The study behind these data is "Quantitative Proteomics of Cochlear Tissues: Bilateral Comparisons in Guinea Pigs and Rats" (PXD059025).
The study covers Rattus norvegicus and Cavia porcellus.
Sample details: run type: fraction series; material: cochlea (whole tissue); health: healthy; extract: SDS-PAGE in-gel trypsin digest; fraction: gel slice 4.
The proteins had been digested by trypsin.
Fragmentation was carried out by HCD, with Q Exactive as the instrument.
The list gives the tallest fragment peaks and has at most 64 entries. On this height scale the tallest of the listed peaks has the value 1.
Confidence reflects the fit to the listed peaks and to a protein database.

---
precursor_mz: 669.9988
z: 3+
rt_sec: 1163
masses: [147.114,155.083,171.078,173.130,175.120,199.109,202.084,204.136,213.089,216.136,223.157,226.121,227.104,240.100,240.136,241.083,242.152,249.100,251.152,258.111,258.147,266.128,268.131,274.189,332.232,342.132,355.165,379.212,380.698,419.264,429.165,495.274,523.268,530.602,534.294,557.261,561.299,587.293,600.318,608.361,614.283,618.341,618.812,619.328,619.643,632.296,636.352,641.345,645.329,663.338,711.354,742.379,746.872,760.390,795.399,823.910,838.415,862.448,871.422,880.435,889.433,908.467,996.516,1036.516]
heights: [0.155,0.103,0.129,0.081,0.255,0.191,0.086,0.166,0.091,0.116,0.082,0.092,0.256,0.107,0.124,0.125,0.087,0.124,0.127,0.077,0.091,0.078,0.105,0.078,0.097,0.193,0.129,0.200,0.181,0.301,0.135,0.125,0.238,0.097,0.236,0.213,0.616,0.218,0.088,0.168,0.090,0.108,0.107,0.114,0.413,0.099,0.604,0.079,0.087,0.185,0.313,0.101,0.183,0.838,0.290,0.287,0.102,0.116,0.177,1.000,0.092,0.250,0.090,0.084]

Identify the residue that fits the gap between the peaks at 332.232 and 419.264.
Observed difference: 87.032. Matching residue: serine (S). Residue mass: 87.032.

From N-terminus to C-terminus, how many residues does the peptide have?
Its length is 18 residues.

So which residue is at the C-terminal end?
Lysine (K).

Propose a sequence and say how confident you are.
  GSIQHLPEQEEPEDSKGK (confidence 0.99)

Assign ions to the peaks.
[(147.114, "y1 +K"), (204.136, "y2 +G"), (332.232, "y3 +K"), (419.264, "y4 +S"), (534.294, "y5 +D"), (663.338, "y6 +E"), (760.390, "y7 +P"), (380.698, "y7++"), (889.433, "y8 +E"), (258.147, "b3 +GSI"), (523.268, "b5 +QH"), (636.352, "b6 +L"), (862.448, "b8 +PE"), (645.329, "y6-H2O"), (742.379, "y7-H2O"), (871.422, "y8-H2O"), (240.136, "b3-H2O"), (618.341, "b6-H2O"), (619.328, "b6-NH3"), (495.274, "a5"), (608.361, "a6"), (342.132, "internal PED"), (355.165, "internal PEQ"), (379.212, "internal IQH"), (429.165, "internal PEDS"), (557.261, "internal PEDSK"), (614.283, "internal PEDSKG")]

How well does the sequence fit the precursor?
By calculation the m/z is 669.9921, which means an error of +10.0 ppm.

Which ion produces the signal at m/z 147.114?
The peak at m/z 147.114 is assigned to y1, which represents the last residue (K), charge 1+.

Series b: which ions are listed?
b3, b5, b6 and b8.

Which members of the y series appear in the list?
y1, y2, y3, y4, y5, y6, y7 and y8.